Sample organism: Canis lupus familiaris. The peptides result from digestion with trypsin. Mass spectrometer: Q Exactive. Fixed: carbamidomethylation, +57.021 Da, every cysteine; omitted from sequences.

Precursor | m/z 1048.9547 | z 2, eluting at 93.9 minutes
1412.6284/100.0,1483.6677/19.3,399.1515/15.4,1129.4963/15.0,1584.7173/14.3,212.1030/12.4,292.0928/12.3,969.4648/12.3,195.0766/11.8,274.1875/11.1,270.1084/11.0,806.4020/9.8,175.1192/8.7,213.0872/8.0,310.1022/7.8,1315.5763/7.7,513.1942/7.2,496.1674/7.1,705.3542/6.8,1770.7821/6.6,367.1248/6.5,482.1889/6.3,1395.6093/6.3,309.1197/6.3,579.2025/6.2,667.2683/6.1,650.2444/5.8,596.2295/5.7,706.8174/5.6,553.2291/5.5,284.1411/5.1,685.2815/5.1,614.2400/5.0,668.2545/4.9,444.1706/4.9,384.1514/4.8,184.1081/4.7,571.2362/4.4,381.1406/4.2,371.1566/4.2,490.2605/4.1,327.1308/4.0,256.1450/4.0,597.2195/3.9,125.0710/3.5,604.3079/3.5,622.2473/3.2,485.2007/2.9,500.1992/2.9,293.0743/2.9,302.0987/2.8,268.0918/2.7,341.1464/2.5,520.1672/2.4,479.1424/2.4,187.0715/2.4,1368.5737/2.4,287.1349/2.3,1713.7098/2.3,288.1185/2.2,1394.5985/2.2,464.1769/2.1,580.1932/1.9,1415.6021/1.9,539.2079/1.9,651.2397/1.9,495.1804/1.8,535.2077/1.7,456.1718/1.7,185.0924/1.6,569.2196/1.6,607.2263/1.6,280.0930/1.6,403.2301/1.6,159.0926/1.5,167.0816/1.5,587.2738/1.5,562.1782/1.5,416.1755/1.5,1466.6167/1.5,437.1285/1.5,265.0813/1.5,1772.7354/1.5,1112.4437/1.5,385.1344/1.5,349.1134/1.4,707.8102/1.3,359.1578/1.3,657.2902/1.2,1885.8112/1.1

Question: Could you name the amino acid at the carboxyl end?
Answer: Arginine, i.e. R.

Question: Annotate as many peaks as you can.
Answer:
| m/z | ion |
|---|---|
| 159.09 | imm(W) |
| 175.12 | y(1) |
| 184.11 | a(2) |
| 185.09 | int. PD-CO |
| 187.07 | int. GE |
| 195.08 | b(2)-NH3 |
| 212.10 | b(2) |
| 213.09 | int. PD |
| 256.15 | int. PW-CO |
| 270.11 | int. PDG |
| 274.19 | y(2) |
| 284.14 | int. PW |
| 288.12 | int. GET |
| 302.10 | int. DGE |
| 309.12 | b(3)-H2O |
| 310.10 | b(3)-NH3 |
| 327.13 | b(3) |
| 359.16 | int. GETA |
| 367.12 | b(4)-NH3 |
| 384.15 | b(4) |
| 399.15 | int. PDGE |
| 403.23 | y(3) |
| 444.17 | int. PWC |
| 485.20 | a(5) |
| 490.26 | y(4) |
| 495.18 | b(5)-H2O |
| 496.17 | b(5)-NH3 |
| 500.20 | int. PDGET |
| 513.19 | b(5) |
| 571.24 | int. PDGETA |
| 587.27 | y(5)-NH3 |
| 596.23 | b(6)-H2O |
| 597.22 | b(6)-NH3 |
| 604.31 | y(5) |
| 614.24 | b(6) |
| 667.27 | b(7)-H2O |
| 668.25 | b(7)-NH3 |
| 685.28 | b(7) |
| 705.35 | y(6) |
| 706.82 | y(11)++ |
| 806.40 | y(7) |
| 969.46 | y(8) |
| 1129.50 | y(9) |
| 1315.58 | y(10) |
| 1395.61 | y(11)-NH3 |
| 1412.63 | y(11) |
| 1483.67 | y(12) |
| 1584.72 | y(13) |
| 1770.78 | y(15) |
| 1885.81 | y(16) |

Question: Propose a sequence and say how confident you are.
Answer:
1. NPDGETAPWCYTTNSEVR - confident, 99%

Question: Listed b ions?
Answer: b2, b3, b4, b5, b6 and b7.

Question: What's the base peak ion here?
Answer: m/z 1412.6284 = y(11); the last 11 residues (PWCYTTNSEVR), charge 1+.